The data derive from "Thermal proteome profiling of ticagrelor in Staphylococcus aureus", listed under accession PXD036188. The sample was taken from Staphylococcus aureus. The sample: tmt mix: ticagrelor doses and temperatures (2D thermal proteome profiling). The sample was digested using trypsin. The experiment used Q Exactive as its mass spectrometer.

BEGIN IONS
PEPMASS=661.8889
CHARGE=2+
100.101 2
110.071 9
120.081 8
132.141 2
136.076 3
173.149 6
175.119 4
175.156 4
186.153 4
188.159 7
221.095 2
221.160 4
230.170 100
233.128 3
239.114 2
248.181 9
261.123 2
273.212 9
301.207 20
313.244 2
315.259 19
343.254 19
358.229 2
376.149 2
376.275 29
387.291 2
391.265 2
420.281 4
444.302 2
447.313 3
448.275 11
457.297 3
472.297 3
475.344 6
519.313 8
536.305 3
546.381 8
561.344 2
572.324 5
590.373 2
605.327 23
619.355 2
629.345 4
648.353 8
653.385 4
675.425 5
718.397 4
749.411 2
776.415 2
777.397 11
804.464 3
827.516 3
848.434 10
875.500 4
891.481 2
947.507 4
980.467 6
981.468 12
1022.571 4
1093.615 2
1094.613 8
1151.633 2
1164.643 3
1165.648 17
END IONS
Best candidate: [TMT6plex]-AFAEEAVK[TMT6plex]
Confidence: very strong
PTMs: a TMT 6/10/11-plex tag on the N-terminus and a TMT 6/10/11-plex tag on K8
Chemical formula: C55[13C]8H101N11[15N]2O17
Calculated mass: 1321.7647 Da
Error: -1.1 ppm
Intensity explained: 53%
Bond coverage: 7 of 7
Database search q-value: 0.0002
Order taken from the database: none
Fragment assignments:
376.275: y1
475.344: y2
546.381: y3
675.425: y4
804.464: y5
875.500: y6
1022.571: y7
301.207: b1
448.275: b2
519.313: b3
648.353: b4
777.397: b5
848.434: b6
947.507: b7
273.212: a1
420.281: a2
120.081: imm(F)
230.170: cleaved tag